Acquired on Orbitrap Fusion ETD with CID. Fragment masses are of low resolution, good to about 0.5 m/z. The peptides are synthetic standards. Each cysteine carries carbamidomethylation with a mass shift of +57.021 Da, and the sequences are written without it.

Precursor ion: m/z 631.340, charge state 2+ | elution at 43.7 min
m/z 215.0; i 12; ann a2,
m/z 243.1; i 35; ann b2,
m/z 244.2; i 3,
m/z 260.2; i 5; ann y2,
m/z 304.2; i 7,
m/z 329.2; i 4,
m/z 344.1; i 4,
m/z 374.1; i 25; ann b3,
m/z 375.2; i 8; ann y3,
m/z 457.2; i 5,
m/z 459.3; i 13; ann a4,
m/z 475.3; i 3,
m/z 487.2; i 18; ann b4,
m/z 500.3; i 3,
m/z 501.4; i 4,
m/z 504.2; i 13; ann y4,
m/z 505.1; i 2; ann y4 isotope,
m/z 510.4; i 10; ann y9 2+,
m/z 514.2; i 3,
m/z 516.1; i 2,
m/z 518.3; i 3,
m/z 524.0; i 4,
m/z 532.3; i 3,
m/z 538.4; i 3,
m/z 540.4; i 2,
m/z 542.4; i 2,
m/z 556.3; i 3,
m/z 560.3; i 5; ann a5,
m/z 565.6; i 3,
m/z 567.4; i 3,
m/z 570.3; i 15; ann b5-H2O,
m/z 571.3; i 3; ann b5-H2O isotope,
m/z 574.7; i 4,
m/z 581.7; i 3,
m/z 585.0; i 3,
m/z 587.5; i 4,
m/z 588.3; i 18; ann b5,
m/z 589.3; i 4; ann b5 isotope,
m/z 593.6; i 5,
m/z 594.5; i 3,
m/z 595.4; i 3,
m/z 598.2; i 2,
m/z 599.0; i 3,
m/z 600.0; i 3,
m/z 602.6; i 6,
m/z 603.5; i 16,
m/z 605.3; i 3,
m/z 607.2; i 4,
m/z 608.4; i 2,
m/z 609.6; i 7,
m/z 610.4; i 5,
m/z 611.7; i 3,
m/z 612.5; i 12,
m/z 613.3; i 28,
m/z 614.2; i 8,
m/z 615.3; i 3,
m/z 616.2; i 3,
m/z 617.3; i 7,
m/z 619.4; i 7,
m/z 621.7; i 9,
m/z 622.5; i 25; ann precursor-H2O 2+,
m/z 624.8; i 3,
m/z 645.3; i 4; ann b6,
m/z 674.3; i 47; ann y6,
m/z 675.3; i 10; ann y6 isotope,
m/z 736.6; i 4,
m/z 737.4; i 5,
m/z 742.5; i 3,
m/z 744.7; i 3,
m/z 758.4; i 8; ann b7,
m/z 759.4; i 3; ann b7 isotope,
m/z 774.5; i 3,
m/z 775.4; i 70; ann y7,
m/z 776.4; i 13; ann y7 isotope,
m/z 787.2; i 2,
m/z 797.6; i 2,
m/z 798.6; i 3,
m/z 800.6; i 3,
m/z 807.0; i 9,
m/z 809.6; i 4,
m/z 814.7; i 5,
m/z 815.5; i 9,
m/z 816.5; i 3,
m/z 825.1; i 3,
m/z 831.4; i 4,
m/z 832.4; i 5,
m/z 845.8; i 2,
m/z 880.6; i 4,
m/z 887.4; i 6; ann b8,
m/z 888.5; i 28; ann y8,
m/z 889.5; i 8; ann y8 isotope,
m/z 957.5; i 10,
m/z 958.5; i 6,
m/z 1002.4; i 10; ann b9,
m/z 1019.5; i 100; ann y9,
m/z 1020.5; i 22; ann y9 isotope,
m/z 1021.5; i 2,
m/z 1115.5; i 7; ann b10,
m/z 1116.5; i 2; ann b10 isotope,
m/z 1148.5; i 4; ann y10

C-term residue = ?
That is lysine (K).

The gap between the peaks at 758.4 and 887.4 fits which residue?
The distance between the peaks is 129.0, which fits the residue mass of glutamate (E), 129.0.

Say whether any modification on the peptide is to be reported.
Nope.

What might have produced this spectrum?
1. IEMITGLEDLK	99%

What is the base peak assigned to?
The ion y9 gives the peak at m/z 1019.5; it corresponds to the last 9 residues (MITGLEDLK), charge 1+.